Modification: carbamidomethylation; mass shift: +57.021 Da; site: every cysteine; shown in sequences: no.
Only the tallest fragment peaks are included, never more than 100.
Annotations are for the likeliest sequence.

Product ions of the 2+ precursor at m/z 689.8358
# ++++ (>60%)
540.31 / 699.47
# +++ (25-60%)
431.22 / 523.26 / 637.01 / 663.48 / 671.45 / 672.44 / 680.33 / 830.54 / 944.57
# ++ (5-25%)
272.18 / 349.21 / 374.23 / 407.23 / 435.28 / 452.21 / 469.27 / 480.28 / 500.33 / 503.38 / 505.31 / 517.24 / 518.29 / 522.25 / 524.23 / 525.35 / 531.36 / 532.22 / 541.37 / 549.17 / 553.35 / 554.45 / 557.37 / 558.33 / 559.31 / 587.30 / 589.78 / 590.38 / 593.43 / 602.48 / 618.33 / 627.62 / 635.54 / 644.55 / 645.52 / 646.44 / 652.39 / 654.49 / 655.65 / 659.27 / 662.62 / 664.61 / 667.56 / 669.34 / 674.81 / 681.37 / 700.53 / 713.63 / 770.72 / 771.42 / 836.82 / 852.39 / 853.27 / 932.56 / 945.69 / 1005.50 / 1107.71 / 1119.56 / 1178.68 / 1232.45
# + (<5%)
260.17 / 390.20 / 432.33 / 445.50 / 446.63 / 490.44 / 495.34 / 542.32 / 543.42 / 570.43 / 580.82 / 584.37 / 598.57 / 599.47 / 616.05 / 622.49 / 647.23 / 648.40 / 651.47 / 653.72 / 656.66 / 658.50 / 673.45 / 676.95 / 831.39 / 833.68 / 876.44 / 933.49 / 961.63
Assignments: 374.23: y3+; 503.38: y4+; 602.48: y5+; 699.47: y6+; 830.54: y7+; 944.57: y8+; 1107.71: y9+; 1178.68: y10+; 589.78: y10++; 654.49: y11++; 272.18: b3+; 435.28: b4+; 680.33: b6+; 876.44: b8+; 1005.50: b9+; 1119.56: b10+; 584.37: y5-H2O+; 531.36: b5-H2O+; 532.22: b5-NH3+; 407.23: a4+; 652.39: a6+; 700.53: y6+ 13C; 831.39: y7+ 13C; 945.69: y8+ 13C
First choice: AEAYNMPVENIK (confidence 0.99)
Modified residues: none; Molecular formula: C60H95N15O20S; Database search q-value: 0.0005; Protein: Trigger factor (tig, P80698); Location: 387-398; Cleavage: one end was not made by the enzyme; Stretches of unproven order: I11-K12

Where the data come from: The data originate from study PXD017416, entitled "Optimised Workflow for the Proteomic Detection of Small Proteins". This sample is of Bacillus subtilis subsp. subtilis str. 168 origin. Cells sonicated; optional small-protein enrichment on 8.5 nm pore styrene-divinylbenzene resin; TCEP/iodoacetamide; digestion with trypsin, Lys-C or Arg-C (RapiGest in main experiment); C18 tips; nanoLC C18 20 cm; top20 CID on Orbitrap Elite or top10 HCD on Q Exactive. Sample details: strain: 168 trp+; material: cells (intracellular proteins); extract: Lys-C digest; method: LTQ Orbitrap Elite, CID. The peptides result from digestion with trypsin. MS/MS fragmentation: CID. Fragment m/z values are accurate only to about 0.5.